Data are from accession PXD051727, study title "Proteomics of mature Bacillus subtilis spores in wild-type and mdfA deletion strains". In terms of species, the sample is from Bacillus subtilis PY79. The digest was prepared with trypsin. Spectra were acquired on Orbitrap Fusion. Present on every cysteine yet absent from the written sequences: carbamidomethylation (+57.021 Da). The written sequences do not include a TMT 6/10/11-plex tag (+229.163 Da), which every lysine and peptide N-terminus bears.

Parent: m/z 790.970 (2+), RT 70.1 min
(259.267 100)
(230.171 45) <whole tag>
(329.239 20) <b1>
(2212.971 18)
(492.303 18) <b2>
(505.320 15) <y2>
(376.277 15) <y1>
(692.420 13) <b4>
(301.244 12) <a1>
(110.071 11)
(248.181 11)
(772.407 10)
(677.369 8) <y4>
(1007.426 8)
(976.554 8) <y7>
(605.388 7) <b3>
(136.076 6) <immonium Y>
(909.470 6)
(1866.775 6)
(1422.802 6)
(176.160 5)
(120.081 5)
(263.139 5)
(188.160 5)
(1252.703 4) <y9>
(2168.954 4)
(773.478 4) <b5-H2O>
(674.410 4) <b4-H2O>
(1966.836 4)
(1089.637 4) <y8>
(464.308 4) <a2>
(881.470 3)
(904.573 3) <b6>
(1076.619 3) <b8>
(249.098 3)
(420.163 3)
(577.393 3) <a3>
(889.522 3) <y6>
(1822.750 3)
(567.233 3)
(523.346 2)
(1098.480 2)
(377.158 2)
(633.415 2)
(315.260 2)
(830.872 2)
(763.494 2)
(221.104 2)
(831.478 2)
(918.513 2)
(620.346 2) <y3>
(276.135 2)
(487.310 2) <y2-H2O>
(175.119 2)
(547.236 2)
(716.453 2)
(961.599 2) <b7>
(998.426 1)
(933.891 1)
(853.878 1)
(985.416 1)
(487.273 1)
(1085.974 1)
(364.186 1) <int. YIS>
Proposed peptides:
* VYISVLGDEK, high
Modifications: only the fixed ones
Formula: C67[13C]8H123N13[15N]2O21
Monoisotopic mass: 1579.9227 Da
Backbone bonds with an ion: 8 of 9
Source protein: Ribosome-binding factor A (rbfA, P32731)
Location: 48-57
Measured neutral mass: 1579.925 Da